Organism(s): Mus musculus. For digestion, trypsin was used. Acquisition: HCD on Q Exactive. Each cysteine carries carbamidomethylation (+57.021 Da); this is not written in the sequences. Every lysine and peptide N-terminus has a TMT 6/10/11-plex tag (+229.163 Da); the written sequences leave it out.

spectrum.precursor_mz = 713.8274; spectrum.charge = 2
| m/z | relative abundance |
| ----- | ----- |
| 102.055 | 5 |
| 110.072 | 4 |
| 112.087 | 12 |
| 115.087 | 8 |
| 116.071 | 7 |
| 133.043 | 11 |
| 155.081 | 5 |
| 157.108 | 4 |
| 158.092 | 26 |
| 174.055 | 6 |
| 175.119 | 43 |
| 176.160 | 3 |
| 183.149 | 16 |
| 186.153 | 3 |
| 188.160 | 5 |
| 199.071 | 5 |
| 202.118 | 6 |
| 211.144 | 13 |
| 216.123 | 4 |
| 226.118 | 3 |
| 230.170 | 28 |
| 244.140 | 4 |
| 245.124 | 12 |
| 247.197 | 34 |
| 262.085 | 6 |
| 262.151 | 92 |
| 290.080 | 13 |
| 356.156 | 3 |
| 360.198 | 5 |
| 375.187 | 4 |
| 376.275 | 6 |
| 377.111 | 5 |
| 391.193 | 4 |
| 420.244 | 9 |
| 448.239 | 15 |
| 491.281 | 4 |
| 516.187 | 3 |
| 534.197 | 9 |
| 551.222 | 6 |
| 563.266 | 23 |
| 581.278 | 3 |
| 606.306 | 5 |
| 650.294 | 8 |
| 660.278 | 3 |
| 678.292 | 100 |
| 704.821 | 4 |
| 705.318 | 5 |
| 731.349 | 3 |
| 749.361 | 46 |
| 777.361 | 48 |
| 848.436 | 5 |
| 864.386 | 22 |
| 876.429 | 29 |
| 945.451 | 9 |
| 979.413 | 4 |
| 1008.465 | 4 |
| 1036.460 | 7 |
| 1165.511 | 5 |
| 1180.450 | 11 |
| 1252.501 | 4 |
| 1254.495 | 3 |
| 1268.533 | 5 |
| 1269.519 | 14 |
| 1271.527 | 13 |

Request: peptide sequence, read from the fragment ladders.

With m/z 713.8274 and charge 2+, the precursor has a neutral mass of 1425.640 Da.

Stepping through the y ions from the C-terminus, beginning from water plus a proton (19.018):
y1 175.119: +156.101 = R
y2 262.151: +87.032 = S
y3 391.193: +129.042 = E
y4 551.222: +160.029 = C(+57.02)
y5 650.294: +99.072 = V
y6 749.361: +99.067 = V
y7 864.386: +115.025 = D
y8 979.413: +115.027 = D
Subtract the last y ion from the whole peptide (MH+): 447.23 = a mass that would fit A + M(+15.99), or M + S, after taking off the terminal +229.16

b series from the N-terminal end, starting value H+ (1.007):
b 448.239: +447.232 = a mass that would fit A + M(+15.99), or M + S, after taking off the terminal +229.16
b 563.266: +115.027 = D
b 678.292: +115.026 = D
b 777.361: +99.069 = V
b 876.429: +99.068 = V
b 1036.460: +160.031 = C(+57.02)
b 1165.511: +129.051 = E
Gap between the last b ion and the whole peptide (MH+, less water): 243.13 = a mass that would fit R + S

That gives [447.232 Da]DDVVCESR; these steps do not settle the rest.

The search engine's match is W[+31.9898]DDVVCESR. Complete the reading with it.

447.232 Da is [+229.1629]-W[+31.9898], whose residues add up to 447.232.
Its calculated mass is 1425.640 Da, and the precursor gives 1425.640.

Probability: 0.90
Ions assigned:
- imm(E), 102.055
- imm(R-NH3), 112.087
- imm(C(cam)), 133.043
- y1-H2O, 157.108
- y1-NH3, 158.092
- y1, 175.119
- whole tag, 230.170
- y2-H2O, 244.140
- y2-NH3, 245.124
- int(CE-CO), 262.085
- y2, 262.151
- int(CE), 290.080
- y6²⁺, 375.187
- int(CES), 377.111
- y3, 391.193
- a1, 420.244
- b1, 448.239
- y4-NH3, 534.197
- y4, 551.222
- b2, 563.266
- y5, 650.294
- b3-H2O, 660.278
- b3, 678.292
- precursor-H2O²⁺, 704.821
- precursor-NH3²⁺, 705.318
- y6-H2O, 731.349
- y6, 749.361
- b4, 777.361
- a5, 848.436
- y7, 864.386
- b5, 876.429
- y8, 979.413
- a6, 1008.465
- b6, 1036.460
- b7, 1165.511